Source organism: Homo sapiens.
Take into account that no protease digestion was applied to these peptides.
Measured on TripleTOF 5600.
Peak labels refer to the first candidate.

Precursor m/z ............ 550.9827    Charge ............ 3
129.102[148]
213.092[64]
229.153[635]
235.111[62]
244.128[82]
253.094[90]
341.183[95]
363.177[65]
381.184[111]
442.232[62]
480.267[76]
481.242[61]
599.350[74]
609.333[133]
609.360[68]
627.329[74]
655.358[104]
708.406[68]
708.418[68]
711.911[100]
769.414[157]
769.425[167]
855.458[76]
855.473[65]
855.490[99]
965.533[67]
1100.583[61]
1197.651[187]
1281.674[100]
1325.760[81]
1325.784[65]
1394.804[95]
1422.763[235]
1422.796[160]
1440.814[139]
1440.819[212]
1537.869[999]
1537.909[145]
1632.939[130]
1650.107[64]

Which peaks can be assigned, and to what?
{"213.092": "int. PD", "229.153": "y2", "244.128": "int. DK", "253.094": "int. DH", "341.183": "int. PDK", "381.184": "int. KDH", "442.232": "int. PDKT", "481.242": "y4", "599.350": "y10 2+", "609.333": "y5", "708.406": "y6", "711.911": "b12 2+", "769.425": "y13 2+", "855.473": "y7", "965.533": "y8-H2O", "1197.651": "y10", "1325.760": "y11", "1422.763": "b12", "1440.814": "y12", "1537.869": "y13"}

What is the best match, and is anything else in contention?
1. LPDKTLQFVKDHPL 0.99

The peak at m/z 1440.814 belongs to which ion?
That's y12 at m/z 1440.814, in other words the last 12 residues (DKTLQFVKDHPL), charge 1+.

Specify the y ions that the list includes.
y2, y4, y5, y6, y7, y10, y11, y12 and y13.

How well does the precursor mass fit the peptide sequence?
Referenced to the computed m/z of 550.9786, the error is +7.4 ppm.

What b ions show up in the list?
b12.